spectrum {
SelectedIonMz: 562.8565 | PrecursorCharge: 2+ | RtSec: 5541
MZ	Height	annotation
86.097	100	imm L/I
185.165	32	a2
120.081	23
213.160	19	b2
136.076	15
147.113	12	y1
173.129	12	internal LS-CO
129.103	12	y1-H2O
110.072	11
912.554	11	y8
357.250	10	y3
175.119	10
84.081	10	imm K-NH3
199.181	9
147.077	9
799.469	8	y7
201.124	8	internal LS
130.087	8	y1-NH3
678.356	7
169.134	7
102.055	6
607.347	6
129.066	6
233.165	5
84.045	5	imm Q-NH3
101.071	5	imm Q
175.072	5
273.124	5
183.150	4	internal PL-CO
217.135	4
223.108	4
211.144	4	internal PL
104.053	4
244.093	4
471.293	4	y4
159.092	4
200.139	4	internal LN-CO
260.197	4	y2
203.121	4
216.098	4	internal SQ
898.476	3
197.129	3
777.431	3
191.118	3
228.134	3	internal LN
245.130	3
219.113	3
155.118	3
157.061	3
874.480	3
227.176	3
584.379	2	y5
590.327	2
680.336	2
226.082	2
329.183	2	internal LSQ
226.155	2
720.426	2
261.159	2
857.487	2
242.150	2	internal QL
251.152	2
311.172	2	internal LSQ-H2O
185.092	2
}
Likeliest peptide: IVLSQLNPLK, probability 0.99
Modified residues: none
Precursor mass error: +1.7 ppm
Intensity explained: 59%
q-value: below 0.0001
Source protein: RNA polymerase I-specific transcription initiation factor RRN3 (Rrn3, B2RS91)
Species: Mus musculus
Order not shown by the fragments: I1-V2, S4-Q5

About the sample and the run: The sample originates from Mus musculus. Conditions of this sample: genotype: wild type. Proteolytic enzyme: trypsin. Peptides were fragmented with HCD.